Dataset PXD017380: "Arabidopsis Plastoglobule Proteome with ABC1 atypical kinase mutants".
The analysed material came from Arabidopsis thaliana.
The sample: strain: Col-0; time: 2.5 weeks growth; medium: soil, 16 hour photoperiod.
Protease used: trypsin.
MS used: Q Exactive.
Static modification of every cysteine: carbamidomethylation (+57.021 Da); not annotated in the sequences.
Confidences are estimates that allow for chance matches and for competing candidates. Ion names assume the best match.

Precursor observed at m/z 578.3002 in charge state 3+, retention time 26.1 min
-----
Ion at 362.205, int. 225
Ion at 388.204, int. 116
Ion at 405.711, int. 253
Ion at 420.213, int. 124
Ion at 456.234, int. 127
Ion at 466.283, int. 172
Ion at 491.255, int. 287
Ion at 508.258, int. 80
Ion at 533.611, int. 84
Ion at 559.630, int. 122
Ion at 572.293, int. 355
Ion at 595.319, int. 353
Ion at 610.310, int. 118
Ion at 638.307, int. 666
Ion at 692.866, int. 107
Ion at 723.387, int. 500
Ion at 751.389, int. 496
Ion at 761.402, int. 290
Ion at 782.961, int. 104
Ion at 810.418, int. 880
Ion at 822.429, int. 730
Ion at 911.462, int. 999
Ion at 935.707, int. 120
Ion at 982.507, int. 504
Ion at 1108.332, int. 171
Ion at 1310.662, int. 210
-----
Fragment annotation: 911.462: y7; 810.418: y6; 822.429: b9; 638.307: b7; 982.507: y8; 723.387: y5; 751.389: b8; 572.293: precursor-H2O+++; 595.319: y4; 761.402: y13++; 405.711: y6++; 466.283: y3; 456.234: y7++; 610.310: a7; 692.866: y12++
Putative IDs:
- GGPHAAFLATSQEYKR 0.99
Mods: none; Formula: C77H117N23O23; Theoretical neutral mass: 1731.8693 Da; Backbone bonds with an ion: 9 of 15; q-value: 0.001; Peptide ends: one end was not made by the enzyme